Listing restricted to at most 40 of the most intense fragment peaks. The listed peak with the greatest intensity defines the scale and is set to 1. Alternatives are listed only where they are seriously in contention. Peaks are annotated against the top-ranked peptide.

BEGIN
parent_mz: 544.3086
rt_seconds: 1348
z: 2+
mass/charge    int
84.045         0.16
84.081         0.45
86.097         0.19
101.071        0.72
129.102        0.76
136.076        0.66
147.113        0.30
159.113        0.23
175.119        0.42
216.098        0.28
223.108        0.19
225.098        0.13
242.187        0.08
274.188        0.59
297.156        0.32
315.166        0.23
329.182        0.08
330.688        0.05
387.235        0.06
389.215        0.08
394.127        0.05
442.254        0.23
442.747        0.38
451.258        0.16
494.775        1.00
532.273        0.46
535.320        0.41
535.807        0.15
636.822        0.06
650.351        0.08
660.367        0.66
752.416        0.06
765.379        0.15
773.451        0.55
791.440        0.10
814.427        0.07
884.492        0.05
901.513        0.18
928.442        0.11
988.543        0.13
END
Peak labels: 494.775 y8²⁺, 101.071 immonium Q, 660.367 y5, 274.188 y2, 773.451 y6, 532.273 y4, 84.081 immonium K-NH3, 175.119 y1, 442.747 y7-NH3²⁺, 297.156 b3-H2O, 216.098 internal-SQ, 315.166 b3, 442.254 y7-H2O²⁺, 159.113 a2, 86.097 immonium L/I, 901.513 y7, 451.258 y7²⁺, 84.045 immonium E-H2O, 988.543 y8, 242.187 internal-LK, 329.182 internal-SQL, 814.427 b7, 884.492 y7-NH3, 330.688 y5²⁺
Candidates, best first:
#1 VSQLKEEVR	99%
Formula: C46H82N14O16
Monoisotopic mass: 1086.6033 Da
Intensity explained: 70%
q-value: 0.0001
From protein: E3 ubiquitin-protein ligase TRIM8 (Trim8, Q99PJ2)
Precursor neutral mass: 1086.603 Da
Order not shown by the fragments: none

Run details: Species of origin: Mus musculus. The study asks how the Xist-binding protein SPEN mediates gene silencing during X-chromosome loss of activity in mouse embryos and embryonic stem cells. Proteomics after GFP-trap pull-down from nuclear extracts was used to identify protein partners of SPEN's SPOC domain. Conditions of this sample: material: nuclear extract; extract: GFP-trap immunoprecipitate. The proteins had been digested by trypsin. The measurements used Q Exactive HF-X as the mass spectrometer and HCD for fragmentation.